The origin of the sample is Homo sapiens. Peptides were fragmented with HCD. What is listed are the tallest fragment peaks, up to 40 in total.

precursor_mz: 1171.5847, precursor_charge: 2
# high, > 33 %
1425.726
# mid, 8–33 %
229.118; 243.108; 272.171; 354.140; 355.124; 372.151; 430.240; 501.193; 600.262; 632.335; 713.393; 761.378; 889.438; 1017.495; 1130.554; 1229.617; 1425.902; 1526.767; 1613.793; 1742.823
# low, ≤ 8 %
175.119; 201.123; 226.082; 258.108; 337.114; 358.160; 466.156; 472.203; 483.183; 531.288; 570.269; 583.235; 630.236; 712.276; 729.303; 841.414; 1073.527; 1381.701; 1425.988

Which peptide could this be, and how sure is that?
VEENQESTPVVIQQETTGTPR (prob. 0.99)

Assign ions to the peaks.
y1+ at 175.12, a2+ at 201.12, b2+ at 229.12, y2+ at 272.17, ENQ-H2O internal at 354.14, b3+ at 358.16, ENQ internal at 372.15, y4+ at 430.24, b4+ at 472.20, EENQ internal at 501.19, y5+ at 531.29, b5-NH3+ at 583.24, b5+ at 600.26, y6+ at 632.34, b6-NH3+ at 712.28, y13++ at 713.39, b6+ at 729.30, y7+ at 761.38, y8+ at 889.44, y9+ at 1017.50

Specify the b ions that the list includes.
b2, b3, b4, b5 and b6.

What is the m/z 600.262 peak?
The signal at m/z 600.262 corresponds to b5+, namely the first 5 residues (VEENQ), charge 1+.

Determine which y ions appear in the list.
y1, y2, y4, y5, y6, y7, y8, y9 and y13.